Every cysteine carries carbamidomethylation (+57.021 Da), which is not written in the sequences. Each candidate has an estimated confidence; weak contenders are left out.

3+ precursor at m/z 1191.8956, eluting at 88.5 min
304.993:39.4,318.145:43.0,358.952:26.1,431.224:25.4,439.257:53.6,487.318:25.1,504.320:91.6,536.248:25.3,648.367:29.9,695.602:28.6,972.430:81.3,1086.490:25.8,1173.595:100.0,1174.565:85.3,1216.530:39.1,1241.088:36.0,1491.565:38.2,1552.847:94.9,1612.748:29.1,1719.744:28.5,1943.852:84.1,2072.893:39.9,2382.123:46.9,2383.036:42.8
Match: YATICQANGLVPIVEPEILCDGEHDLETCQK isolated at M+1
Assignment confidence: low, 50%
Next best: YATICQAN[Deamidated]GLVPIVEPEILCDGEHDLETCQK, very low, 35%
Either deamidation, or the instrument picked a heavier isotope.
Observed mass: 3572.665 Da (M+1 peak)
Peak identities (first sequence):
mz,ion
1174.57,b11-NH3
1943.85,y16
972.43,y16²⁺
439.26,internal-PIVE
318.15,b3-H2O
2072.89,y17
1216.53,y10
1241.09,y21²⁺
1086.49,y18²⁺
536.25,y4

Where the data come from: Proteins were subjected to digestion with trypsin. Acquisition details: instrument Q Exactive HF-X, fragmentation HCD.